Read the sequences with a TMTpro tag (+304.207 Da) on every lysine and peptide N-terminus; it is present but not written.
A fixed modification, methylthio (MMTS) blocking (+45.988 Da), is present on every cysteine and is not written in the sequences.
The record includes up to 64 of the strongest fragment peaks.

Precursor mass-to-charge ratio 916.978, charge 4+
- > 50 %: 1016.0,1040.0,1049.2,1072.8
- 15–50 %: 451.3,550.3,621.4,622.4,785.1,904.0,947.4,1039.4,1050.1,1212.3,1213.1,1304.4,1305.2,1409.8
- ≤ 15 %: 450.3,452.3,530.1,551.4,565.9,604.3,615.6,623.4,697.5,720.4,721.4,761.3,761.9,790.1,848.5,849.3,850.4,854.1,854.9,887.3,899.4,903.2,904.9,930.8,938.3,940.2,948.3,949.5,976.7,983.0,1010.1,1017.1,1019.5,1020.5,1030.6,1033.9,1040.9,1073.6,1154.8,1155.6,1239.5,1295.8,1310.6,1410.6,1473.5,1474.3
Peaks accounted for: 451.3 [y1 +K], 550.3 [y2 +V], 621.4 [y3 +A], 720.4 [y4 +V], 848.5 [y5 +Q], 785.1 [y12(2+)], 930.8 [y15(2+) +SGM(+15.99)], 1072.8 [y18(2+) +GQV], 565.9 [b9(2+)], 615.6 [b10(2+) +V], 761.3 [b12(2+) +YE], 790.1 [b13(2+) +G], 854.1 [b14(2+) +Q], 903.2 [b15(2+) +V], 947.4 [b16(2+) +S], 1049.2 [b18(2+) +GM(+15.99)], 1154.8 [b20(2+) +PN], 1212.3 [b21(2+) +D], 1304.4 [b23(2+) +PS], 1473.5 [b26(2+) +PLQ], 604.3 [y3-17], 1040.0 [b18-18(2+)], 452.3 [y1+i], 551.4 [y2+i]
Sequence: GLGHGAFGEVYEGQVSGM(+15.99)PNDPSPLQVAVK
Posterior probability: 99%
Modified residues: oxidation on M18
Molecular formula: C150[13C]14H256N38[15N]4O50S
Protein's organism: Homo sapiens
Stretches of unproven order: G1-E9, Y11-E12, G17-M18, P19-N20, P22-S23, P24-L25

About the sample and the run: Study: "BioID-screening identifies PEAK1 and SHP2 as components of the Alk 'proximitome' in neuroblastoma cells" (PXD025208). The sample comes from Homo sapiens. Conditions of this sample: strain: neuroblastoma cell line expressing inducible ALK-BirA*; material: cells; extract: streptavidin pull-down of biotinylated proteins. Enzyme: trypsin. Acquisition details: instrument Orbitrap Fusion Lumos, fragmentation CID. Fragment masses are of low resolution, good to about 0.5 m/z.